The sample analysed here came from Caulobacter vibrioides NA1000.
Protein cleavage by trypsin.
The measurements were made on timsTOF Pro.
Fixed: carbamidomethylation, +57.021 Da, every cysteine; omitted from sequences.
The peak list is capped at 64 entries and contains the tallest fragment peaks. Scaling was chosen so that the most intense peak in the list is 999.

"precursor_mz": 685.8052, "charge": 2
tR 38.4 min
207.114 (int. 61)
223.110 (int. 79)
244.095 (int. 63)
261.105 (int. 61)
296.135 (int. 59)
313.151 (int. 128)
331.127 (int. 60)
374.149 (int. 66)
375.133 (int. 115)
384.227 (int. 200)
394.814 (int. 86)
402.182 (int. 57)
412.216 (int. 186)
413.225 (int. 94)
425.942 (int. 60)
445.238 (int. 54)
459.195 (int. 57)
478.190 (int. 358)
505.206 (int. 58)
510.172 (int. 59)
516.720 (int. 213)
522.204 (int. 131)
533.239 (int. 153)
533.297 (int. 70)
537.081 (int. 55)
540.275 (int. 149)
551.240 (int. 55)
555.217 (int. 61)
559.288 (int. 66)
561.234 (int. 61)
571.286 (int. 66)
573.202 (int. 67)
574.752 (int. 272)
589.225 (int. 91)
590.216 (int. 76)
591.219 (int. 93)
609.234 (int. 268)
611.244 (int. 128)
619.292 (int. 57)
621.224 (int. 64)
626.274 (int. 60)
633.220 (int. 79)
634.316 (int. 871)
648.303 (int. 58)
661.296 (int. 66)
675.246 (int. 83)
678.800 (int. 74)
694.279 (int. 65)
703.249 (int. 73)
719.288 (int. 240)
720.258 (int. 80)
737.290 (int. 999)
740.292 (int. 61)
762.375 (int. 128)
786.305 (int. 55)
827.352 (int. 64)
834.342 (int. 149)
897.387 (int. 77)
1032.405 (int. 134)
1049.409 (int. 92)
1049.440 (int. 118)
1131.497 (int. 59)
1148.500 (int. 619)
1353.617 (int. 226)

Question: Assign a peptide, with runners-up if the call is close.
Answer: FSQDMQPTNVFG [high, 99%]

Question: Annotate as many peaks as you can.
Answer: 737.290 (b(6)) | 634.316 (y(6)) | 1148.500 (b(10)) | 478.190 (b(4)) | 609.234 (b(5)) | 719.288 (b(6)-H2O) | 412.216 (int. PTNV) | 834.342 (b(7)) | 1032.405 (b(9)-NH3) | 313.151 (int. PTN) | 762.375 (y(7)) | 1049.440 (b(9)) | 375.133 (int. QDM) | 591.219 (b(5)-H2O) | 720.258 (b(6)-NH3) | 223.110 (y(2)) | 559.288 (int. PTNVF) | 207.114 (a(2))

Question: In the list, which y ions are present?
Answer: y2, y6 and y7.

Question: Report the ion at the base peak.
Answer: At m/z 737.290 the ion is b(6), which denotes the first 6 residues (FSQDMQ), charge 1+.

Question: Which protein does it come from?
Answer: TonB-dependent receptor (CCNA_00210, A0A0H3C4Q2), residues 425 to 436.

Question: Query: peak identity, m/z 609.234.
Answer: m/z 609.234 corresponds to b(5), i.e. the first 5 residues (FSQDM), charge 1+.